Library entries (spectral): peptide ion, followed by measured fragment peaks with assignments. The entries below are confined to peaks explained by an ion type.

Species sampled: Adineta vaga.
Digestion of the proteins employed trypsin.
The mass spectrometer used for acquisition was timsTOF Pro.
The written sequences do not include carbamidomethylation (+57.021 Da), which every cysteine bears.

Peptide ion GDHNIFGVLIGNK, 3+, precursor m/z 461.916
1. 310.1111 (27) [b3]
2. 318.1779 (33) [y3]
3. 413.2518 (9) [y4-H2O]
4. 424.1575 (51) [b4]
5. 431.2610 (68) [y4]
6. 509.2486 (20) [a5]
7. 537.2429 (38) [b5]
8. 544.3475 (81) [y5]
9. 643.4202 (8) [y6]
10. 656.3157 (5) [a6]
11. 684.3080 (24) [b6]
12. 700.4448 (47) [y7]
13. 713.3383 (7) [a7]
14. 723.3118 (20) [b7-H2O]
15. 741.3326 (100) [b7]
16. 812.4091 (13) [a8]
17. 840.4042 (47) [b8]
Confidence: very high, 99%

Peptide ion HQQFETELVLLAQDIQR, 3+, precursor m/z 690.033
1. 326.2427 (3) [internal LVL]
2. 416.2631 (9) [y3]
3. 531.2922 (17) [y4]
4. 541.2551 (7) [b4]
5. 556.7707 (12) [b9^2]
6. 613.3127 (7) [b10^2]
7. 642.3204 (7) [y5-NH3]
8. 659.3496 (56) [y5]
9. 661.3406 (3) [b11-NH3^2]
10. 670.2988 (17) [b5]
11. 713.3553 (8) [y6-NH3]
12. 730.3853 (100) [y6]
13. 753.3322 (18) [b6-H2O]
14. 764.4318 (15) [y13^2]
15. 771.3382 (15) [b6]
16. 826.4311 (3) [y7-NH3]
17. 843.4683 (70) [y7]
18. 882.3768 (21) [b7-H2O]
19. 883.3534 (5) [b7-NH3]
20. 900.3831 (66) [b7]
21. 939.5286 (6) [y8-NH3]
22. 956.5512 (46) [y8]
23. 985.4757 (3) [a8]
24. 996.4485 (5) [b8-NH3]
25. 1013.4708 (85) [b8]
26. 1055.6172 (13) [y9]
27. 1094.5168 (3) [b9-H2O]
28. 1112.5414 (33) [b9]
29. 1168.7006 (5) [y10]
30. 1225.6298 (7) [b10]
Confidence: very high, 99%

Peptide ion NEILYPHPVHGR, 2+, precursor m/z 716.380
1. 216.0992 (5) [a2]
2. 244.0929 (8) [b2]
3. 329.1816 (5) [a3]
4. 339.1659 (2) [b3-H2O]
5. 356.2200 (3) [internal EIL]
6. 357.1779 (32) [b3]
7. 369.2022 (5) [y3]
8. 452.2579 (2) [b4-H2O]
9. 453.2423 (5) [b4-NH3]
10. 470.2614 (23) [b4]
11. 538.2963 (2) [y9^2]
12. 548.2954 (4) [y5-NH3]
13. 565.3238 (26) [y5]
14. 594.8386 (9) [y10^2]
15. 616.3055 (3) [b5-NH3]
16. 633.3276 (6) [b5]
17. 702.3830 (15) [y6]
18. 782.4058 (6) [y7-NH3]
19. 799.4330 (100) [y7]
20. 839.4379 (2) [a7]
21. 867.4373 (5) [b7]
22. 962.4926 (28) [y8]
23. 1075.5773 (25) [y9]
24. 1188.6621 (3) [y10]
25. 1200.6036 (2) [b10]
Confidence: very high, 99%

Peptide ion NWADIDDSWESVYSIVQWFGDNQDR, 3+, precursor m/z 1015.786
1. 301.1283 (18) [b2]
2. 414.2117 (11) [internal VQW]
3. 428.2460 (12) [internal SIVQ]
4. 487.1886 (15) [b4]
5. 532.2458 (13) [y4]
6. 583.2521 (32) [y9^2]
7. 600.2718 (13) [b5]
8. 647.2745 (14) [y5]
9. 687.2605 (14) [y6-NH3]
10. 704.2949 (77) [y6]
11. 715.3005 (18) [b6]
12. 851.3656 (81) [y7]
13. 917.3568 (10) [b8]
14. 1037.4448 (100) [y8]
15. 1165.5000 (38) [y9]
16. 1264.5745 (32) [y10]
17. 1581.6461 (26) [b13]
18. 1763.7585 (57) [b15-H2O]
19. 1880.8357 (41) [b16]
Confidence: very high, 99%

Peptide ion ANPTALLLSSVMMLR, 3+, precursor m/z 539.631
1. 366.1790 (11) [b4-H2O]
2. 383.2313 (14) [internal PTAL]
3. 419.2419 (19) [y3]
4. 438.1970 (6) [b5-NH3]
5. 496.3159 (33) [internal PTALL]
6. 533.2535 (11) [y4-NH3]
7. 550.2858 (100) [y4]
8. 568.3109 (20) [b6]
9. 608.3424 (7) [y11-H2O^2]
10. 649.3522 (53) [y5]
11. 653.3920 (9) [a7]
12. 681.3885 (17) [b7]
13. 718.3846 (9) [y6-H2O]
14. 736.3821 (41) [y6]
15. 777.4557 (7) [b8-NH3]
16. 823.4106 (79) [y7]
17. 863.4899 (7) [b9-H2O]
18. 936.4987 (18) [y8]
19. 1049.5897 (17) [y9]
Confidence: very high, 99%